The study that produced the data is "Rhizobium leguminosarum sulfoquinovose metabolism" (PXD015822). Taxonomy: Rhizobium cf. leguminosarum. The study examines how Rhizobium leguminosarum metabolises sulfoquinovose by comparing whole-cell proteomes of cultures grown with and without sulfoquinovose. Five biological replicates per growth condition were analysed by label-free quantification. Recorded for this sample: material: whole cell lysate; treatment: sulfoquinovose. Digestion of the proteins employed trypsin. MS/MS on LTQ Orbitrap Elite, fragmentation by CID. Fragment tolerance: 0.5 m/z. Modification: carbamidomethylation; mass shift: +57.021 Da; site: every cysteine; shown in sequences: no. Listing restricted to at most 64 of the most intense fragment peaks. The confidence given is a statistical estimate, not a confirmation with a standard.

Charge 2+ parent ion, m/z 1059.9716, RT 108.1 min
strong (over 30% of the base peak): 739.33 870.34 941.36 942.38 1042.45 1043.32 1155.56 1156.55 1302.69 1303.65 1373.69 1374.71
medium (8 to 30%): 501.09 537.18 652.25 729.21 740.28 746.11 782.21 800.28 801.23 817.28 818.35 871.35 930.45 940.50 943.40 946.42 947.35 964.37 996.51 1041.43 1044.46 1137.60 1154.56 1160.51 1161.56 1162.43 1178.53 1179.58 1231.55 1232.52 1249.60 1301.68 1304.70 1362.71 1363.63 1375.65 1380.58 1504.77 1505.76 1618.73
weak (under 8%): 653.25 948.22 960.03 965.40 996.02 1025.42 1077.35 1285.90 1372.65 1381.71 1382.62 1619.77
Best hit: AGWGENMAFLTAMSN(deam)SFGAR, very high
PTMs: deamidation on N15 | Intensity explained: 83% | Bond coverage: 12 of 19 | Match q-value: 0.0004
Interpreted peaks: 1042.45 -> y10 | 1302.69 -> y12 | 1155.56 -> y11 | 941.36 -> y9 | 1156.55 -> y11 iso1 | 1373.69 -> y13 | 1043.32 -> y10 iso1 | 870.34 -> y8 | 739.33 -> y7 | 1374.71 -> y13 iso1 | 1303.65 -> y12 iso1 | 942.38 -> y9 iso1 | 871.35 -> y8 iso1 | 947.35 -> b9-NH3 | 537.18 -> y5 | 817.28 -> b8 | 729.21 -> b7-NH3 | 964.37 -> b9 | 800.28 -> b8-NH3 | 1178.53 -> b11 | 1504.77 -> y14 | 1161.56 -> b11-NH3 | 1380.58 -> b13 | 740.28 -> y7 iso1 | 1249.60 -> b12 | 1618.73 -> y15 | 1231.55 -> b12-H2O | 1505.76 -> y14 iso1 | 1162.43 -> b11-NH3 iso1 | 652.25 -> y6 | 1363.63 -> b13-NH3 | 501.09 -> b5 | 946.42 -> b9-H2O | 818.35 -> b8 iso1 | 1179.58 -> b11 iso1 | 1160.51 -> b11-H2O | 1619.77 -> y15 iso1 | 1381.71 -> b13 iso1 | 948.22 -> b9-NH3 iso1 | 1077.35 -> b10 | 965.40 -> b9 iso1 | 996.02 -> y18++ | 1025.42 -> y10-NH3